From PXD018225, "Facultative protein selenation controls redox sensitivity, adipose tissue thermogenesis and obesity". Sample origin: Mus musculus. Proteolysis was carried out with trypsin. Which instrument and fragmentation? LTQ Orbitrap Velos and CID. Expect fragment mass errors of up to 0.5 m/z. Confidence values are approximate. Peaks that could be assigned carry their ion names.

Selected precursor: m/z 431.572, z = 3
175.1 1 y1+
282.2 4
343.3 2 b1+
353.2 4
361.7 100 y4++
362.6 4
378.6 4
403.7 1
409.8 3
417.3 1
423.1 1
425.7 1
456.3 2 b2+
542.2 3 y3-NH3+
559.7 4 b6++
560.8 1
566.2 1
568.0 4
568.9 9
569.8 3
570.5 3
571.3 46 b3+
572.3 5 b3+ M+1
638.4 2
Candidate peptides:
1) [TMT6plex]-LIDYC[Nethylmaleimide]RR	0.99
Modifications: a TMT 6/10/11-plex tag on the N-terminus and N-ethylmaleimide on C5; Elemental formula: C54[13C]4H94N15[15N]O15S; Backbone bonds with an ion: 4 of 6; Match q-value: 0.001; Residues whose order the peaks leave open: Y4-R6